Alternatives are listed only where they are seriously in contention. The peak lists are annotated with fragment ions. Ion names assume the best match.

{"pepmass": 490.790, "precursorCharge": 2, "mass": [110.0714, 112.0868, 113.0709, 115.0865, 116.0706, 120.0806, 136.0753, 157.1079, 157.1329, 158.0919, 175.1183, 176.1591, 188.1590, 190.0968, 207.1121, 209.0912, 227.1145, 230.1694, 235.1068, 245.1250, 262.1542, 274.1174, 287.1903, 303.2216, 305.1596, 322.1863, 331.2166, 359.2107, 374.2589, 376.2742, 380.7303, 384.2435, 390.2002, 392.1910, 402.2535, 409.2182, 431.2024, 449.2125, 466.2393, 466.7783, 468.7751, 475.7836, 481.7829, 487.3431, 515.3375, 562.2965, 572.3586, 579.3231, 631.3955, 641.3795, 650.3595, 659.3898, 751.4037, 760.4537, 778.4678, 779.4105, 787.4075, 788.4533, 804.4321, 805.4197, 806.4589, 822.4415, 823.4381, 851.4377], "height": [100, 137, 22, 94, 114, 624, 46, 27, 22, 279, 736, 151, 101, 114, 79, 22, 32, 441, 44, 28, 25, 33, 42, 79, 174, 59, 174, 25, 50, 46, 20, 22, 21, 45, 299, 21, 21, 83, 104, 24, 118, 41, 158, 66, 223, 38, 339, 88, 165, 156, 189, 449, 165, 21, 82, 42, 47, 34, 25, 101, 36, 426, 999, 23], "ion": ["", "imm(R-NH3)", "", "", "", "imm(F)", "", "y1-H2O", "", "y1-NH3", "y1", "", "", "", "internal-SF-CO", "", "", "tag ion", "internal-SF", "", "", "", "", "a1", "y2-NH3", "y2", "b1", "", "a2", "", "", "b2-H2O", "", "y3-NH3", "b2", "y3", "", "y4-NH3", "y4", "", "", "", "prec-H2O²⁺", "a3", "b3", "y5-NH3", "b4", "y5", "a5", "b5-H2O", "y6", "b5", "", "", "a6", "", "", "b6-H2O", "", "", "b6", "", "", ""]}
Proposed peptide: [TMT6plex]-TAIGSFR
Confidence: 0.99
Mods: a TMT 6/10/11-plex tag on the N-terminus; Elemental formula: C41[13C]4H74N11[15N]O12; Protein's organism: Nematostella vectensis; Measured neutral mass: 979.565 Da; Order taken from the database: none

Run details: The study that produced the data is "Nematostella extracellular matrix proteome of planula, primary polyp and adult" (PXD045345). The sample was sourced from Nematostella vectensis. Experimental condition: material: decellularized mesoglea (extracellular matrix). Peptides were generated by digestion with trypsin. Acquired on Q Exactive.